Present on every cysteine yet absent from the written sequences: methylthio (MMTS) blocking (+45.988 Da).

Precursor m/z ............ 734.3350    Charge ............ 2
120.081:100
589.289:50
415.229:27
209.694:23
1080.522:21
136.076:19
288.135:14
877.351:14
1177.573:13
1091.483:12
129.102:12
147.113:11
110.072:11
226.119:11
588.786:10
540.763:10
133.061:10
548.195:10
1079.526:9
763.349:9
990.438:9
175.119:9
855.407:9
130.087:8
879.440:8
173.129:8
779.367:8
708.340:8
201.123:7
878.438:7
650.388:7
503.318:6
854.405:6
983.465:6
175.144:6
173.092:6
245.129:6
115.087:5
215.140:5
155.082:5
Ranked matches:
1) GTFATLSELHCDK	90%
Modified residues: only the fixed ones | Bonds covered: 5 of 12 | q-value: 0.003 | Protein match: Hemoglobin subunit beta (HBB, P68871) | Measured neutral mass: 1466.655 Da | Order taken from the database: G1-A4, S7-L9, H10-D12
Assigned peaks: y1 (147.113), y4 (548.195), y7 (877.351), y8 (990.438), y9 (1091.483), y1-H2O (129.102), y1-NH3 (130.087), b3-H2O (288.135), immonium H (110.072), immonium F (120.081)

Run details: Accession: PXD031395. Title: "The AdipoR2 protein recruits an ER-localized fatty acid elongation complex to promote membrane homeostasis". The study covers Caenorhabditis elegans and Homo sapiens. Conditions of this sample: strain: HEK293; material: cells; genotype: HA::AdipoR2 stable expression; extract: anti-HA immunoprecipitate; method: Q Exactive HF, HCD. Cleavage enzyme: trypsin. Fragmentation by HCD.